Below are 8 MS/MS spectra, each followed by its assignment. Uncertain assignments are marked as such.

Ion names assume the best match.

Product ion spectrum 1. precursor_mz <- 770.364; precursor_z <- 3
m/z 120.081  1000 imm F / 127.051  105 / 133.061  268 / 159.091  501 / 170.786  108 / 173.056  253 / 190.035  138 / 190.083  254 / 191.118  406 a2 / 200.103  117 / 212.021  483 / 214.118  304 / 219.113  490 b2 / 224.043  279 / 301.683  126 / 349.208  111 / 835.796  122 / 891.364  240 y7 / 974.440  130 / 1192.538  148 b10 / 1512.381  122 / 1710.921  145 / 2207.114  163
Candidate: FAVQMIHSYDLLDDDLEER
P(correct): 60%

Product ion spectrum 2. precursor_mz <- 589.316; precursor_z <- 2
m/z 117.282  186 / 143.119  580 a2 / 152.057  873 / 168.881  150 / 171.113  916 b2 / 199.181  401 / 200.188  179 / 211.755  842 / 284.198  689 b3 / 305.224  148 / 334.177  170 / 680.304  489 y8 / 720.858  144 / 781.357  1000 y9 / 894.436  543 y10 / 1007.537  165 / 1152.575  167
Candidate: AVIITGGSSGMGK
P(correct): 90%
PTMs: none
Bonds covered: 4 of 12
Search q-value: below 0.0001

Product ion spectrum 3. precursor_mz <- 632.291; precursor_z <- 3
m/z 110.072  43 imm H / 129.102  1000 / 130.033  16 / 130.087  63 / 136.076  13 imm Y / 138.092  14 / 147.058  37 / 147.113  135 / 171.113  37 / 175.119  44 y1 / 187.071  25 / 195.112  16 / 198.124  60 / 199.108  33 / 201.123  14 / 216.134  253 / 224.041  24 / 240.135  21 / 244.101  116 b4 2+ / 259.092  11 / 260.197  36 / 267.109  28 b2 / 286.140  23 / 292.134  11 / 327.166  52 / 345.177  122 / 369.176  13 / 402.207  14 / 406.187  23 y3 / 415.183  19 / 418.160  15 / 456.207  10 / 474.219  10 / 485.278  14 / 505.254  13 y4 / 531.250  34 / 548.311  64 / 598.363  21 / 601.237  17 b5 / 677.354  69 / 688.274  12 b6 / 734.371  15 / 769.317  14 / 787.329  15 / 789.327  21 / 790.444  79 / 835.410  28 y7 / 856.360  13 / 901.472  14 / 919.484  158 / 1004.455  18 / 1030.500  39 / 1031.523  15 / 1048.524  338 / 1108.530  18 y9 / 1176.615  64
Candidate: HEYGNSVC[+71.0371]VTTQVGC[+71.0371]R
P(correct): 90%

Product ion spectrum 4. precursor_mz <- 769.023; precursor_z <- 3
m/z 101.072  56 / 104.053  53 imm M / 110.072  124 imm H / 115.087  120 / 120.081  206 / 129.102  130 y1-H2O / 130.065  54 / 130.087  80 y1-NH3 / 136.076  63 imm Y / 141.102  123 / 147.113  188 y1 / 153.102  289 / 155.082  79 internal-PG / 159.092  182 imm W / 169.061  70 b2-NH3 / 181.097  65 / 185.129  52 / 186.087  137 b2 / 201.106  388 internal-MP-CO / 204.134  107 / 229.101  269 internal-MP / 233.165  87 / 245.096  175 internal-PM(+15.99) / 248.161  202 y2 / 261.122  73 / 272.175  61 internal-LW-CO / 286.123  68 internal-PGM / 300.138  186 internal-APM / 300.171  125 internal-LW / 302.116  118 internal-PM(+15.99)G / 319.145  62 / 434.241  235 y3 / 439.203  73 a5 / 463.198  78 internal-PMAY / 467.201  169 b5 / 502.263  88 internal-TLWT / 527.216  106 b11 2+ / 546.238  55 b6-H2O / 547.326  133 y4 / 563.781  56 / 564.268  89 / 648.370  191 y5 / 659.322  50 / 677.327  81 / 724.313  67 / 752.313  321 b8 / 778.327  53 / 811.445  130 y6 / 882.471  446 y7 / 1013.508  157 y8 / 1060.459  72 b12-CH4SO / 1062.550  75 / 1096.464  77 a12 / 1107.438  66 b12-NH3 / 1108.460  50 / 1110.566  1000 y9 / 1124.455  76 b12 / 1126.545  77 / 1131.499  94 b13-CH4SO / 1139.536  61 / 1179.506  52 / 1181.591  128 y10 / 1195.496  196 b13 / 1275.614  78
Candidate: ANSGHPGMPM(+15.99)GAAPMAYTLWTK
P(correct): 98%
PTMs: oxidation on M10
Bonds covered: 14 of 21
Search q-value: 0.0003

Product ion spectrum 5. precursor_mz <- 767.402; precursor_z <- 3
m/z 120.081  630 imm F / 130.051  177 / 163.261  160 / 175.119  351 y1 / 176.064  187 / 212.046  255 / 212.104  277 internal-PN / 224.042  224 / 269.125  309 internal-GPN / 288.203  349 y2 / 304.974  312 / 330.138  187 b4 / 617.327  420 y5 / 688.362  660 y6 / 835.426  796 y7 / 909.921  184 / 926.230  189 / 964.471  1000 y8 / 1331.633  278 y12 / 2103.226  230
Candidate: SGGQSVQVIIGPNVEFAAEELR
P(correct): 90%
PTMs: none
Bonds covered: 8 of 21
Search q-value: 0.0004

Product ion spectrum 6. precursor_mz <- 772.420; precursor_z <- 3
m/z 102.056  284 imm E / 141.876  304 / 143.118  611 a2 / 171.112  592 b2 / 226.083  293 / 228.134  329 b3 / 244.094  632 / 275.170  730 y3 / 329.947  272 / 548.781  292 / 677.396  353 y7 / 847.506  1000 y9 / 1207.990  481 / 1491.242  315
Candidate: IGGTMPTVLNAANEVAVAAFLAGK
P(correct): 60%

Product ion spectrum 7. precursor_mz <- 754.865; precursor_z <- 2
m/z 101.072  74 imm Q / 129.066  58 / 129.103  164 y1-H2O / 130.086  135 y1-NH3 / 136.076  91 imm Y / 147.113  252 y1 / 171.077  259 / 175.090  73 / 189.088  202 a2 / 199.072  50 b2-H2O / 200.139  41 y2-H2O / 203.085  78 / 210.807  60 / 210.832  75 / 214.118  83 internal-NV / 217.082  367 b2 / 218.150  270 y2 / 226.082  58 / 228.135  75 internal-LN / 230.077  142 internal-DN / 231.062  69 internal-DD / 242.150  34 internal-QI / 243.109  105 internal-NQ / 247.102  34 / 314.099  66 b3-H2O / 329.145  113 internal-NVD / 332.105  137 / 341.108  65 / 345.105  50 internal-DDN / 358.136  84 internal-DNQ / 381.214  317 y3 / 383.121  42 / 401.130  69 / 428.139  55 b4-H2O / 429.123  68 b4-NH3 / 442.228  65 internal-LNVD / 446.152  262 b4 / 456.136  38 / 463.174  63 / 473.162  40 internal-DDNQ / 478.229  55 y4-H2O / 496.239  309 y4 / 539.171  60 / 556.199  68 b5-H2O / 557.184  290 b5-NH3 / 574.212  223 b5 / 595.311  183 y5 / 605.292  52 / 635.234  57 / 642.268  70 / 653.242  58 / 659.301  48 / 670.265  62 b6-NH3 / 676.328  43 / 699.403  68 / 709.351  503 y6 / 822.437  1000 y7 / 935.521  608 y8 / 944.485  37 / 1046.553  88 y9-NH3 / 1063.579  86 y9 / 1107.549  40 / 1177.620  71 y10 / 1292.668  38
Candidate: TDDNQILNVDYAK
P(correct): 99%
PTMs: none
Bonds covered: 11 of 12
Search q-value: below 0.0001

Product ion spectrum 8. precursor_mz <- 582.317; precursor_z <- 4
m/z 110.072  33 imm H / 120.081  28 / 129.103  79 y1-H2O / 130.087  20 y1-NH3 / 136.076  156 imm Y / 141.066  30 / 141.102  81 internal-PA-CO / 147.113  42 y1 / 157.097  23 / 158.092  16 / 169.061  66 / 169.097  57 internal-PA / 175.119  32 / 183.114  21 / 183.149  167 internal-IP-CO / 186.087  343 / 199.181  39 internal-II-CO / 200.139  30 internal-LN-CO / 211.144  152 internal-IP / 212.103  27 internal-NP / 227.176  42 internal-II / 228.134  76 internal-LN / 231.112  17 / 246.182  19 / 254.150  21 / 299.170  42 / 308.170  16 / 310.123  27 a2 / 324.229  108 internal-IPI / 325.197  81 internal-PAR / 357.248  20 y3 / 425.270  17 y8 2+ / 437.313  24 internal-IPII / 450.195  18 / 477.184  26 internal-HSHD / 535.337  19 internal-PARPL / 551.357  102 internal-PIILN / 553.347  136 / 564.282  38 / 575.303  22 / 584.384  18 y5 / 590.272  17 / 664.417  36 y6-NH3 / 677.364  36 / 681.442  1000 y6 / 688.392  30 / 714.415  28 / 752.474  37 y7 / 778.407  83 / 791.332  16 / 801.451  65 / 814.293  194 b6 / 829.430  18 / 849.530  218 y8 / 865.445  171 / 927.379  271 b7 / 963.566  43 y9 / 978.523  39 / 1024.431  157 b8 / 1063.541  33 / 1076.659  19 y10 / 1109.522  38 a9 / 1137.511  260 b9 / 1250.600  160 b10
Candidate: YC[+71.0371]HSHDIPIILNPAPARPLK
P(correct): 90%

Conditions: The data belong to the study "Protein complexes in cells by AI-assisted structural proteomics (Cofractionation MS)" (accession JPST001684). Sample source (organism): Bacillus subtilis subsp. subtilis str. 168. Protease: trypsin. The experiment used Q Exactive as its mass spectrometer.